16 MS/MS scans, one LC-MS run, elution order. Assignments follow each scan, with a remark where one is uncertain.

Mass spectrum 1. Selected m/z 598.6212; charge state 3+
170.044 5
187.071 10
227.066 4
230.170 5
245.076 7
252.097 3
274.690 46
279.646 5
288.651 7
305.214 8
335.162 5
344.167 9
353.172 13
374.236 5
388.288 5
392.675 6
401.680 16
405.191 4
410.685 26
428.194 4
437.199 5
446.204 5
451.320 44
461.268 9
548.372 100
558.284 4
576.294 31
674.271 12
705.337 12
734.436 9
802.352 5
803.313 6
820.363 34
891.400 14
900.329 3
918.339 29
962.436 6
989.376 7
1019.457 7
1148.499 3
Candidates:
#1 (+304.21)-S(+79.97)SDEDAAGEPK(+304.21) (0.85)
#2 (+304.21)-SS(+79.97)DEDAAGEPK(+304.21) (0.15)
Localization is not certain.
Bonds covered: 7 of 10
Protein: DNA-directed RNA polymerase III subunit RPC3 (POLR3C, Q9BUI4)
Taxon: Homo sapiens
Assignments, taking the likeliest candidate: 548.372 = y2; 274.690 = y2(2+); 451.320 = y1; 820.363 = b5-H3PO4; 576.294 = b3-H3PO4; 918.339 = b5; 891.400 = b6-H3PO4; 705.337 = b4-H3PO4; 674.271 = b3; 187.071 = int(DA); 734.436 = y4; 461.268 = b2-H3PO4; 305.214 = whole tag; 245.076 = int(DE); 989.376 = b6; 1019.457 = b8-H3PO4; 962.436 = b7-H3PO4; 803.313 = b4; 227.066 = int(DE-H2O); 900.329 = b5-H2O; 1148.499 = b9-H3PO4

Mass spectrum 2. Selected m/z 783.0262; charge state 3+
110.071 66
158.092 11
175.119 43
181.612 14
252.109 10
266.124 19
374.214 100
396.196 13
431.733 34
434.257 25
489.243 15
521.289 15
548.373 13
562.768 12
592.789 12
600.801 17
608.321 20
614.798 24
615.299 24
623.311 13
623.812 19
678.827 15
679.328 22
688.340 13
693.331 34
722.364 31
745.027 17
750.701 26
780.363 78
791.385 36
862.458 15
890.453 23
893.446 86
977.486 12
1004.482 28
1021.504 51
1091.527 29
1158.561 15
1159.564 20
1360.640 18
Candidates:
#1 (+304.21)-ESSNS(+79.97)VSNHQLSGFDQAR (0.95)
Bonds covered: 12 of 17
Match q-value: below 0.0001
Protein: HBS1-like protein (HBS1L, Q9Y450)
Taxon: Homo sapiens
Assignments: 374.214 = y3; 893.446 = y8; 780.363 = y7; 110.071 = immonium H; 1021.504 = y9; 175.119 = y1; 791.385 = b5-H3PO4; 693.331 = y6; 722.364 = b4; 1091.527 = b8-H3PO4; 1004.482 = y9-NH3; 434.257 = b1; 615.299 = b9-H3PO4(2+) 13C; 614.798 = b9-H3PO4(2+); 890.453 = b6-H3PO4; 679.328 = b10-H3PO4(2+) 13C; 1159.564 = y10 13C; 608.321 = b3; 266.124 = int(HQ); 521.289 = b2; 489.243 = y4; 1158.561 = y10; 678.827 = b10-H3PO4(2+); 977.486 = b7-H3PO4; 158.092 = y1-NH3; 252.109 = int(NH)

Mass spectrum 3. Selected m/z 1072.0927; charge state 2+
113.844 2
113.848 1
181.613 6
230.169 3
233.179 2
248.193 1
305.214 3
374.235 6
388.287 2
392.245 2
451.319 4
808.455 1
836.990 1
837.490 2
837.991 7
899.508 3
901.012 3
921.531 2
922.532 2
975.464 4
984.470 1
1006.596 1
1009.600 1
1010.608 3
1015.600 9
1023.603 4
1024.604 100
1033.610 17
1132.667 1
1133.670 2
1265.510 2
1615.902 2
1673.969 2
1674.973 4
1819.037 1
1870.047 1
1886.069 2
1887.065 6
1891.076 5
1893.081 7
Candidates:
#1 (+304.21)-S(+79.97)PVSTRPLPSASQK(+304.21) (0.30)
#2 (+304.21)-SPVS(+79.97)TRPLPSASQK(+304.21) (0.20)
#3 (+304.21)-SPVST(+79.97)RPLPSASQK(+304.21) (0.10)
Localization is not certain.
Assignments, taking the likeliest candidate: 451.319 = y1; 305.214 = whole tag; 921.531 = y6

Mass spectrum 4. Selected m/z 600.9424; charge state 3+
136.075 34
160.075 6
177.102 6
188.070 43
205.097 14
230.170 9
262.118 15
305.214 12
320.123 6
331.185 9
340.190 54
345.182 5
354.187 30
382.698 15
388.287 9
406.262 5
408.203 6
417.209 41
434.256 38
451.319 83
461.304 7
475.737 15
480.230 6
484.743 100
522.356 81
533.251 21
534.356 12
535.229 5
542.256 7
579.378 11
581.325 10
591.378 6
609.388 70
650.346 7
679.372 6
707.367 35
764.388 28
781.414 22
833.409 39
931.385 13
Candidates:
#1 (+304.21)-EFS(+79.97)GGS(+79.97)YSAK(+304.21) (0.85)
#2 (+304.21)-EFS(+79.97)GGSY(+79.97)SAK(+304.21) (0.10)
Localization is not certain.
Bonds covered: 5 of 9
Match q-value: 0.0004
Protein: Serine/threonine-protein kinase MRCK alpha (CDC42BPA, Q5VT25)
Taxon: Homo sapiens
Assignments, taking the likeliest candidate: 451.319 = y1; 522.356 = y2; 609.388 = y3; 434.256 = b1; 707.367 = b4-H3PO4; 136.075 = immonium Y; 764.388 = b5-H3PO4; 931.385 = b6-H3PO4; 305.214 = whole tag; 581.325 = b2; 650.346 = b3-H3PO4; 591.378 = y3-H2O; 406.262 = a1

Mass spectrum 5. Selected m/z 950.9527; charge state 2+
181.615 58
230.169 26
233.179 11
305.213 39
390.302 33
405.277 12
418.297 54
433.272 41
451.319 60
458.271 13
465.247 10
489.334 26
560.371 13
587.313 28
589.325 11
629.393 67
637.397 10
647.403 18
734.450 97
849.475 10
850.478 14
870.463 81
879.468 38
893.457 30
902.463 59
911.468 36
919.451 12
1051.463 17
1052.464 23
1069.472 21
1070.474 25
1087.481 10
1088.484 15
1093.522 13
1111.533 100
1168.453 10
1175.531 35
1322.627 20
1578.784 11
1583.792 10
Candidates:
#1 (+304.21)-QSS(+79.97)SYDDPWK(+304.21) (0.55)
#2 (+304.21)-QS(+79.97)SSYDDPWK(+304.21) (0.30)
#3 (+304.21)-QSSS(+79.97)YDDPWK(+304.21) (0.10)
Localization is not certain.
Protein: RalBP1-associated Eps domain-containing protein 1 (REPS1, Q96D71)
Taxon: Homo sapiens
Assignments, taking the likeliest candidate: 734.450 = y3; 451.319 = y1; 433.272 = b1; 305.213 = whole tag; 1070.474 = b7-H3PO4 13C; 1069.472 = b7-H3PO4; 405.277 = a1; 589.325 = b3-H3PO4; 849.475 = y4; 637.397 = y2

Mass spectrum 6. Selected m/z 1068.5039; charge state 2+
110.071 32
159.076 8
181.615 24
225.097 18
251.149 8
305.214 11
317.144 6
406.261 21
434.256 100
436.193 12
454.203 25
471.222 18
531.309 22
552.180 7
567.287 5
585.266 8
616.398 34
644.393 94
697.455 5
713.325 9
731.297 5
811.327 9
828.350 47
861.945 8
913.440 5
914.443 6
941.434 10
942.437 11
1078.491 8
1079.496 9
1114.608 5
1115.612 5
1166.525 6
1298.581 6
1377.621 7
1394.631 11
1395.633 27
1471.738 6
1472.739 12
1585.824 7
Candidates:
#1 (+304.21)-EPLPPFENQDIHSAS(+79.97)A (0.85)
#2 (+304.21)-EPLPPFENQDIHS(+79.97)ASA (0.15)
Localization is not certain.
Bonds covered: 6 of 15
Protein: Phosphatidate phosphatase LPIN1 (LPIN1, Q14693)
Taxon: Homo sapiens
Assignments, taking the likeliest candidate: 434.256 = b1; 644.393 = b3; 616.398 = a3; 110.071 = immonium H; 454.203 = y5-H3PO4; 531.309 = b2; 406.261 = a1; 225.097 = int(HS); 471.222 = int(PPFE); 305.214 = whole tag; 1394.631 = y13-H3PO4; 713.325 = int(PPFENQ); 251.149 = int(IH); 159.076 = y2-H3PO4; 585.266 = int(PPFEN); 552.180 = y5; 317.144 = y4-H3PO4; 1471.738 = b10; 731.297 = int(PFENQD); 1115.612 = b7 13C; 1114.608 = b7; 567.287 = y6-H3PO4

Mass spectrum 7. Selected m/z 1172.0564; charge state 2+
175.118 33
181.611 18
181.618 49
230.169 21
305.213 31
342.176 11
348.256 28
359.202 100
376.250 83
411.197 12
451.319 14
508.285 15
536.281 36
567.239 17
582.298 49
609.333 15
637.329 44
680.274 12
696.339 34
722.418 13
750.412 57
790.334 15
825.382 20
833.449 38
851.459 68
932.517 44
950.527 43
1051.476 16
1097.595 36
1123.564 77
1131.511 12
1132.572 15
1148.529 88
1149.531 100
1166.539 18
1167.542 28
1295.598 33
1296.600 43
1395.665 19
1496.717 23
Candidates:
#1 (+304.21)-AC(+57.02)TLTVFPPEENPGS(+79.97)PSR (0.99)
Bonds covered: 10 of 17
Protein: Kelch-like protein 9 (KLHL9, Q9P2J3)
Taxon: Homo sapiens
Assignments: 359.202 = y3; 1149.531 = y11-H3PO4 13C; 1148.529 = y11-H3PO4; 376.250 = b1; 851.459 = b5; 750.412 = b4; 582.298 = y6-H3PO4; 932.517 = b6-H2O; 637.329 = b3; 1296.600 = y12-H3PO4 13C; 950.527 = b6; 833.449 = b5-H2O; 536.281 = b2; 1097.595 = b7; 696.339 = y7-H3PO4; 1295.598 = y12-H3PO4; 175.118 = y1; 305.213 = whole tag; 348.256 = a1; 825.382 = y8-H3PO4; 567.239 = int(PPEEN); 1051.476 = y10-H3PO4; 609.333 = a3; 508.285 = a2; 722.418 = a4; 680.274 = y6; 342.176 = y3-NH3

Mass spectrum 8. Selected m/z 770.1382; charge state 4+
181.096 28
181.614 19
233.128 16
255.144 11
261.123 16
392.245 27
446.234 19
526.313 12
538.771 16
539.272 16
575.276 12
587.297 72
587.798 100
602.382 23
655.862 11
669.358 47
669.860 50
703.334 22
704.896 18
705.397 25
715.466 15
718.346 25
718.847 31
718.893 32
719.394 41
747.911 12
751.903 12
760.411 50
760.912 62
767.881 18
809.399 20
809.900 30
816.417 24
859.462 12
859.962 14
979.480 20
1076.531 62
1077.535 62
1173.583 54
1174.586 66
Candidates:
#1 (+304.21)-SPLLS(+79.97)ASHSGNVTPTAPPYLQESSPR (0.70)
#2 (+304.21)-SPLLSAS(+79.97)HSGNVTPTAPPYLQESSPR (0.15)
#3 (+304.21)-SPLLSASHS(+79.97)GNVTPTAPPYLQESSPR (0.05)
Localization is not certain.
Protein: Type 2 phosphatidylinositol 4,5-bisphosphate 4-phosphatase (PIP4P2, Q8N4L2)
Taxon: Homo sapiens
Assignments, taking the likeliest candidate: 587.798 = y10(2+) 13C; 587.297 = y10(2+); 1174.586 = y10 13C; 1077.535 = y9 13C; 1076.531 = y9; 1173.583 = y10; 669.860 = b11-H3PO4(2+) 13C; 669.358 = b11-H3PO4(2+); 719.394 = b12-H3PO4(2+) 13C; 718.893 = b12-H3PO4(2+); 718.847 = b11(2+) 13C; 809.900 = b13-H2O(2+) 13C; 392.245 = b1; 718.346 = b11(2+); 816.417 = y7; 602.382 = b3; 703.334 = y6; 809.399 = b13-H2O(2+); 979.480 = y8; 446.234 = y4; 767.881 = b12(2+); 233.128 = int(PY-CO); 539.272 = y9(2+) 13C; 538.771 = y9(2+); 261.123 = int(PY); 715.466 = b4; 575.276 = y5; 255.144 = y2-NH3

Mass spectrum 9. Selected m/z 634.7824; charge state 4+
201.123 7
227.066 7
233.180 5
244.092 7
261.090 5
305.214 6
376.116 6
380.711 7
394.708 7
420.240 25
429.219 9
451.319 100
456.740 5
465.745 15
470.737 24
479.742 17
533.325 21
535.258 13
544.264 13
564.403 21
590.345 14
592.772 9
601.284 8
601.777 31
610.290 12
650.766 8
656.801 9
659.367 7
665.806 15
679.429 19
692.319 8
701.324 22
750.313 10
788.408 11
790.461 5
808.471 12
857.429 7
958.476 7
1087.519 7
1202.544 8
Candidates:
#1 (+304.21)-DIGS(+79.97)ES(+79.97)TEDQAMEDIK(+304.21) (0.70)
#2 (+304.21)-DIGS(+79.97)EST(+79.97)EDQAMEDIK(+304.21) (0.25)
Localization is not certain.
Protein: Alpha-S1-casein (CSN1S1, P02662)
Taxon: Bos taurus
Assignments, taking the likeliest candidate: 451.319 = y1; 420.240 = b1; 533.325 = b2; 564.403 = y2; 679.429 = y3; 590.345 = b3; 808.471 = y4; 610.290 = precursor-H3PO4(4+); 788.408 = b5-H3PO4; 659.367 = b4-H3PO4; 244.092 = int(DQ); 376.116 = int(MED); 305.214 = whole tag; 790.461 = y4-H2O; 261.090 = int(ME)

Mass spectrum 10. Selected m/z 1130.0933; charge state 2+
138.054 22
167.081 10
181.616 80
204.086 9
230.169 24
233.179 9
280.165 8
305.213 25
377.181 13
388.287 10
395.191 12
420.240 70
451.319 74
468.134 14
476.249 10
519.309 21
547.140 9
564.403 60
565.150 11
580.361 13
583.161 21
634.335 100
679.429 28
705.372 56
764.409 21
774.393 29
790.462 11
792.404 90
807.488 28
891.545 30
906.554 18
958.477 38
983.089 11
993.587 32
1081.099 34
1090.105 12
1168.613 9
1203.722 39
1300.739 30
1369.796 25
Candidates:
#1 (+304.21)-DVDASPS(+79.97)PLSVQDLK(+304.21) (0.99)
Bonds covered: 12 of 14
Protein: SURP and G-patch domain-containing protein 1 (SUGP1, Q8IWZ8)
Taxon: Homo sapiens
Assignments: 634.335 = b3; 792.404 = b5; 451.319 = y1; 420.240 = b1; 564.403 = y2; 705.372 = b4; 1203.722 = y8; 958.477 = b7-H3PO4; 1081.099 = precursor-H3PO4(2+); 993.587 = y6; 774.393 = b5-H2O; 807.488 = y4; 679.429 = y3; 305.213 = whole tag; 1369.796 = y10-H3PO4; 764.409 = a5; 519.309 = b2; 906.554 = y5; 790.462 = y4-NH3; 1168.613 = b9-H3PO4

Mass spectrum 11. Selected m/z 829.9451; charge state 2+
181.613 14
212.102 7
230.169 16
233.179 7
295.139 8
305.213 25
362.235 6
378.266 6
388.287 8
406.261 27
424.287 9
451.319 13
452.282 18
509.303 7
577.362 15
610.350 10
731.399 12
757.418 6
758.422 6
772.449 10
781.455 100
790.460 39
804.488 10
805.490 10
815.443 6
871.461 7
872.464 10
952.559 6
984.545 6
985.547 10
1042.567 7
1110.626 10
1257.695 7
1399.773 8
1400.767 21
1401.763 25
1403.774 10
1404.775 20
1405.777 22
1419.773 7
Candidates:
#1 (+304.21)-FGTFGGLGS(+79.97)K(+304.21) (0.99)
Bonds covered: 7 of 9
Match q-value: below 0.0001
Protein: Neuroblast differentiation-associated protein AHNAK (AHNAK, Q09666)
Taxon: Homo sapiens
Assignments: 305.213 = whole tag; 452.282 = b1; 577.362 = y3-H3PO4; 451.319 = y1; 805.490 = y6-H3PO4 13C; 804.488 = y6-H3PO4; 610.350 = b3; 424.287 = a1; 871.461 = b6; 509.303 = b2; 757.418 = b4; 984.545 = b7

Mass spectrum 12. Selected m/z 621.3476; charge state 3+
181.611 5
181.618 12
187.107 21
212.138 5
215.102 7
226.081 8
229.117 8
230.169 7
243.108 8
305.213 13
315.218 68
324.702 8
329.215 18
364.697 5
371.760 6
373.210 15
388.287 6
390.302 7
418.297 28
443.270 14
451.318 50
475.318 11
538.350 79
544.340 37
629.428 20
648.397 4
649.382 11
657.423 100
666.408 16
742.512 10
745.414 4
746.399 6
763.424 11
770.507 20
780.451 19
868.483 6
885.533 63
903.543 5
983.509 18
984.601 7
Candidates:
#1 (+304.21)-IGS(+79.97)LIDVNQSK(+304.21) (0.99)
Bonds covered: 8 of 10
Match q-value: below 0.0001
Assignments: 657.423 = b4-H3PO4; 538.350 = y2; 885.533 = b6-H3PO4; 451.318 = y1; 544.340 = b3-H3PO4; 418.297 = b1; 187.107 = int(DV-CO); 770.507 = b5-H3PO4; 780.451 = y4; 983.509 = b6; 666.408 = y3; 305.213 = whole tag; 649.382 = y3-NH3; 763.424 = y4-NH3; 475.318 = b2; 324.702 = y3-H2O(2+); 229.117 = int(ID); 243.108 = int(NQ); 390.302 = a1; 984.601 = b7-H3PO4; 215.102 = int(DV); 868.483 = b5; 648.397 = y3-H2O

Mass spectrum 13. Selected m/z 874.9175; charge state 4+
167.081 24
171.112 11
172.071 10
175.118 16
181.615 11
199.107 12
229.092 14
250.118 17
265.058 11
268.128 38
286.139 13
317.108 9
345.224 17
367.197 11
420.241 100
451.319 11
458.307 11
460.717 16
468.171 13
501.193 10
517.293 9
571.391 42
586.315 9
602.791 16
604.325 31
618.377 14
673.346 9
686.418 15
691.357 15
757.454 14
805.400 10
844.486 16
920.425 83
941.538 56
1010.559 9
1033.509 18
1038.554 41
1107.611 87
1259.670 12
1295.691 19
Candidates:
#1 (+304.21)-DPSSNDINGGMEPTPSTVSTPS(+79.97)PSADLLGLR (0.98)
Bonds covered: 15 of 30
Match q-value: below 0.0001
Protein: AP-2 complex subunit alpha-1 (AP2A1, O95782)
Taxon: Homo sapiens
Assignments: 420.241 = b1; 1107.611 = y11-H3PO4; 920.425 = b6; 941.538 = y9; 571.391 = y5; 268.128 = int(TPS-H2O); 604.325 = b3; 1295.691 = y13-H3PO4; 1033.509 = b7; 345.224 = y3; 175.118 = y1; 844.486 = y8; 686.418 = y6; 691.357 = b4; 757.454 = y7; 229.092 = int(NGG); 286.139 = int(TPS); 199.107 = int(PT); 171.112 = int(LG); 458.307 = y4; 265.058 = int(PS(+79.97)); 172.071 = int(NG); 501.193 = int(PSSND); 805.400 = b5; 317.108 = int(SND); 1010.559 = y10-H3PO4; 673.346 = b4-H2O; 517.293 = b2; 586.315 = b3-H2O

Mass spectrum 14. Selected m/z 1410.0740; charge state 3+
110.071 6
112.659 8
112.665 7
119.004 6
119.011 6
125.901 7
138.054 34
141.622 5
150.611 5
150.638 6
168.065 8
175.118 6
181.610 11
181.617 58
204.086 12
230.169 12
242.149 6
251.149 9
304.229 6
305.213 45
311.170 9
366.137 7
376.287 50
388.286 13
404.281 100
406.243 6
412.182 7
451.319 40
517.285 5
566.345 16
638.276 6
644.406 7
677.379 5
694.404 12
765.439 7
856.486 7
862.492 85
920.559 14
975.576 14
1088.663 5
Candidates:
#1 (+304.21)-VPPPRS(+79.97)PQAQEAPVNIDEGLTGC(+57.02)TIQLLPAQDK(+304.21) (0.55)
#2 (+304.21)-VPPPRSPQAQEAPVNIDEGLTGC(+57.02)T(+79.97)IQLLPAQDK(+304.21) (0.20)
#3 (+304.21)-VPPPRSPQAQEAPVNIDEGLT(+79.97)GC(+57.02)TIQLLPAQDK(+304.21) (0.15)
Localization is not certain.
Protein: Microtubule-associated protein 1A (MAP1A, P78559)
Taxon: Homo sapiens
Assignments, taking the likeliest candidate: 404.281 = b1; 862.492 = y5; 376.287 = a1; 305.213 = whole tag; 451.319 = y1; 566.345 = y2; 975.576 = y6; 920.559 = b6-H3PO4; 694.404 = y3; 311.170 = int(PVN); 765.439 = y4; 412.182 = int(PAQD); 242.149 = int(IQ); 1088.663 = y7; 677.379 = y3-NH3

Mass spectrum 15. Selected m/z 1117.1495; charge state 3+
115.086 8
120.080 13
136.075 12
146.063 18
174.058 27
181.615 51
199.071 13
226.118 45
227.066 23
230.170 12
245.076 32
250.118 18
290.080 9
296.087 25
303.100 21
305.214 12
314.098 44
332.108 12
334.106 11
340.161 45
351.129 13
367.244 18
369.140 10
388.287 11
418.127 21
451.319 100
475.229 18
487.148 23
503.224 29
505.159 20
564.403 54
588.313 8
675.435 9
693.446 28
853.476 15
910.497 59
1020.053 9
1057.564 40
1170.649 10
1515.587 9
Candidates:
#1 (+42.01)-MEDSMDM(+15.99)DMS(+79.97)PLRPQNYLFGC(+57.02)ELK(+304.21) (0.40)
#2 (+42.01)-MEDSMDMDM(+15.99)S(+79.97)PLRPQNYLFGC(+57.02)ELK(+304.21) (0.40)
#3 (+42.01)-MEDSM(+15.99)DMDMS(+79.97)PLRPQNYLFGC(+57.02)ELK(+304.21) (0.15)
Localization is not certain.
Protein: Nucleophosmin (NPM1, P06748)
Taxon: Homo sapiens
Assignments, taking the likeliest candidate: 451.319 = y1; 910.497 = y5; 564.403 = y2; 226.118 = int(PQ); 340.161 = int(PQN); 314.098 = int(EDS-H2O); 1057.564 = y6; 245.076 = int(ED); 503.224 = int(PQNY); 693.446 = y3; 174.058 = b1; 227.066 = int(ED-H2O); 487.148 = b4-H2O; 303.100 = b2; 418.127 = b3; 505.159 = b4; 367.244 = int(PLR); 146.063 = a1; 853.476 = y4; 120.080 = immonium F; 305.214 = whole tag; 136.075 = immonium Y; 332.108 = int(EDS); 334.106 = int(DSM); 1170.649 = y7; 290.080 = int(C(+57.02)E); 1020.053 = y14(2+); 675.435 = y3-H2O

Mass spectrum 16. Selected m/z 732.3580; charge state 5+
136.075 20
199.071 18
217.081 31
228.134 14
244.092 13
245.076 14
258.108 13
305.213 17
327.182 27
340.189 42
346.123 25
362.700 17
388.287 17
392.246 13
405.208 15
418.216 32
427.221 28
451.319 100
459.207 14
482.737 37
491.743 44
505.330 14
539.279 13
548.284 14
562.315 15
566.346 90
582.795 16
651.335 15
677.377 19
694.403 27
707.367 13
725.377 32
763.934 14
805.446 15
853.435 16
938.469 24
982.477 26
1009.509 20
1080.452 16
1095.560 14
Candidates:
#1 (+304.21)-STS(+79.97)YQELSEELVQVVENSELADEQDK(+304.21) (0.60)
#2 (+304.21)-ST(+79.97)SYQELSEELVQVVENSELADEQDK(+304.21) (0.30)
Localization is not certain.
Protein: Proton-activated chloride channel (PACC1, Q9H813)
Taxon: Homo sapiens
Assignments, taking the likeliest candidate: 451.319 = y1; 566.346 = y2; 725.377 = b4-H3PO4; 217.081 = int(SE); 694.403 = y3; 982.477 = b6-H3PO4; 346.123 = int(SEE); 938.469 = y5; 1009.509 = y6; 136.075 = immonium Y; 677.377 = y3-NH3; 199.071 = int(SE-H2O); 305.213 = whole tag; 853.435 = b5-H3PO4; 1080.452 = b6; 562.315 = b3-H3PO4; 228.134 = int(VQ); 245.076 = int(DE); 1095.560 = b7-H3PO4; 459.207 = int(ELSE); 392.246 = b1; 244.092 = int(EN); 258.108 = int(QE)

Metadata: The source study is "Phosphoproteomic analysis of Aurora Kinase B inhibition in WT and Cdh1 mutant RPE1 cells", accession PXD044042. The biological source of the sample is Homo sapiens. Conditions of this sample: strain: RPE1; material: cells; tmt mix: wild type and Cdh1 mutant, barasertib and untreated. The digest was prepared with trypsin. Mass spectrometer Orbitrap Eclipse, fragmentation HCD.